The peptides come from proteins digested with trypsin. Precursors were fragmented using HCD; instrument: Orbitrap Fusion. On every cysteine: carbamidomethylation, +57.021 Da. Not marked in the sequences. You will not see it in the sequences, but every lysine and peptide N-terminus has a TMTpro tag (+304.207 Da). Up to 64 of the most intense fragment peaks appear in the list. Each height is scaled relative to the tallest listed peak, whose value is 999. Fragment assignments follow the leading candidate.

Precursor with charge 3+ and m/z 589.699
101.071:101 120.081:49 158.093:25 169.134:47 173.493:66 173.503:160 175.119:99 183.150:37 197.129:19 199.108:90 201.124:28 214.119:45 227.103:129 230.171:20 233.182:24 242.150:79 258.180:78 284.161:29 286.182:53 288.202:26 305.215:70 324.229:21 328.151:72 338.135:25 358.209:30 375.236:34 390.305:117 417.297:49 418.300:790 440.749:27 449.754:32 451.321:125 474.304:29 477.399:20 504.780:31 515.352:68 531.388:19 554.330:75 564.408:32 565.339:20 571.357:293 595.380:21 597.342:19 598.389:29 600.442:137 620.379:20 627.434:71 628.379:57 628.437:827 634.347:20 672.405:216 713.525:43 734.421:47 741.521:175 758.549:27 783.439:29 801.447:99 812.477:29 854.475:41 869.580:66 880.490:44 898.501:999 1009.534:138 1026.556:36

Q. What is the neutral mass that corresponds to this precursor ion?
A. It is 1766.075 Da, since (m/z − 1.00728) × 3 gives that value.

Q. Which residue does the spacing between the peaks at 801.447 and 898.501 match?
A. The gap equals 97.054 and corresponds to proline (P), which has a residue mass of 97.053.

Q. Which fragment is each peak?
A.
immonium Q	101.071
y(1)-NH3	158.093
PV-CO internal	169.134
y(1)	175.119
PV internal	197.129
TP internal	199.108
SL internal	201.124
PE internal	227.103
LQ internal	242.150
PVS internal	284.161
y(5)++	286.182
y(2)	288.202
whole tag	305.215
PLL internal	324.229
PET internal	328.151
y(3)-NH3	358.209
y(3)	375.236
a(1)	390.305
b(1)	418.300
y(8)-H2O++	440.749
y(8)++	449.754
y(4)	474.304
y(9)-H2O++	504.780
b(2)	515.352
y(5)-NH3	554.330
y(5)	571.357
a(3)	600.442
b(3)	628.437
y(6)	672.405
a(4)	713.525
b(4)	741.521
y(7)-H2O	783.439
y(7)	801.447
b(5)	869.580
y(8)-H2O	880.490
y(8)	898.501
y(9)-NH3	1009.534
y(9)	1026.556

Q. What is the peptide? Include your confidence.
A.
* LPLLQPETPVSLR [99%]

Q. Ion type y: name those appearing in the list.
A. y1, y2, y3, y4, y5, y6, y7, y8 and y9.

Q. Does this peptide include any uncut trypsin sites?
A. Zero.

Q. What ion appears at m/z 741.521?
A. m/z 741.521, ion b(4), the first 4 residues (LPLL), charge 1+.

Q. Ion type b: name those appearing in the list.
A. b1, b2, b3, b4 and b5.